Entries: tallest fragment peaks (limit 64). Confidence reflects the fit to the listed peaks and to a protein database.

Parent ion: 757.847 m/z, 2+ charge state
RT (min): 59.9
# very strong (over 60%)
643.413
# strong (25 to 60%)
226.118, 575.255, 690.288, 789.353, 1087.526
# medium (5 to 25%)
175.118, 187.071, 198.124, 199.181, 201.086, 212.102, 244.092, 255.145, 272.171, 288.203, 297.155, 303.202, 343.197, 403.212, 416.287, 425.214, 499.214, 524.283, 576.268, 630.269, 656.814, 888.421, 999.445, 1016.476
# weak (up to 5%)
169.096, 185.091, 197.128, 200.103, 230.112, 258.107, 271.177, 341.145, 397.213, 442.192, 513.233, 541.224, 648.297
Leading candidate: SDPQAQVVN(+0.98)GDMPR
Reliability: 99%
Mods: deamidation on N9
Molecular formula: C61H99N19O24S
Calculated monoisotopic mass: 1513.6831 Da
Share of listed intensity explained: 66%
Backbone bonds with an ion: 10 of 13
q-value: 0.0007
From protein: Vitamin B12-dependent ribonucleotide reductase (SPO3194, Q5LNK9)
Stretches of unproven order: S1-D2, P3-Q4, G10-D11
Fragment ions: 175.118 y1; 198.124 int PQ-CO; 200.103 int QA; 226.118 int PQ; 255.145 y2-NH3; 272.171 y2; 297.155 int PQA; 341.145 int DPQ; 403.212 y3; 425.214 int PQAQ; 499.214 b5; 524.283 int PQAQV; 575.255 y5; 648.297 y12-NH3²⁺; 656.814 y12²⁺; 690.288 y6; 789.353 y7; 888.421 y8; 999.445 y9-NH3; 1016.476 y9; 1087.526 y10

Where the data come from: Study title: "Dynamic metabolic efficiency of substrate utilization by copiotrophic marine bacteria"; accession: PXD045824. The study's record names Alteromonas macleodii and Ruegeria pomeroyi DSS-3. Sample details: strain: DSS-3; material: cells; medium: acetate. Digestion of the proteins employed trypsin. Measurements were performed with Orbitrap Fusion as the instrument.